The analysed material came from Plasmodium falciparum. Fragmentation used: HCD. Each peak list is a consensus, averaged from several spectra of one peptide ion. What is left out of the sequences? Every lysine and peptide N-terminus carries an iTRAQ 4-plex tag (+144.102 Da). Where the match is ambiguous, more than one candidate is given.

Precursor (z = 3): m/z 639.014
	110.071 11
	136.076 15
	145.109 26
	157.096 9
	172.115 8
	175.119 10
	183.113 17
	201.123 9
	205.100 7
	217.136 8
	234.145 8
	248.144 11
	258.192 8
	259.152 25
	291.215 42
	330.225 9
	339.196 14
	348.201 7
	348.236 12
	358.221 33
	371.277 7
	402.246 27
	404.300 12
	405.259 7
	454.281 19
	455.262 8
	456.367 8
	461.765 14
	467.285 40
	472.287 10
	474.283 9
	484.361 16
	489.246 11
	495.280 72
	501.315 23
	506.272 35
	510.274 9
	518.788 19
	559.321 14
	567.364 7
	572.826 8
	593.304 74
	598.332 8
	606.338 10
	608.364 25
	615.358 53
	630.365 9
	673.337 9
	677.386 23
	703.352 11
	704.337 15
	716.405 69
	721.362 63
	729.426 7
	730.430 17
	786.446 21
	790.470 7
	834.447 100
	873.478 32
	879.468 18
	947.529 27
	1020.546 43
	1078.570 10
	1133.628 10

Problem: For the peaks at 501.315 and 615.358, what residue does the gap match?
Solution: With a residue mass of 114.043, asparagine (N) matches the gap of 114.043.

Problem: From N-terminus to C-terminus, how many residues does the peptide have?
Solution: Residues: 15.

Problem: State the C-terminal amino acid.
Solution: That is arginine (R).

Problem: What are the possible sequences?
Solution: NVHLSLNNYTNVLNR
Estimated probability: 0.99

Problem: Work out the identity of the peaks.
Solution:
175.119: y1
402.246: y3
501.315: y4
615.358: y5
716.405: y6
879.468: y7
259.152: b1
358.221: b2
495.280: b3
248.144: b3++
608.364: b4
348.201: b5++
461.765: b7++
518.788: b8++
598.332: y5-NH3
677.386: b5-H2O
339.196: b5-H2O++
790.470: b6-H2O
510.274: b8-NH3++
330.225: a2
467.285: a3
183.113: internal-LS-H2O
201.123: internal-LS
110.071: imm H
136.076: imm Y
145.109: intact tag

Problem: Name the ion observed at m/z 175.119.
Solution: The peak at m/z 175.119 is y1: the last residue (R), charge 1+.

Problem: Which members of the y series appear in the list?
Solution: y1, y3, y4, y5, y6 and y7.

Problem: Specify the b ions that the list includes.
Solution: b1, b2, b3, b4, b5, b7 and b8.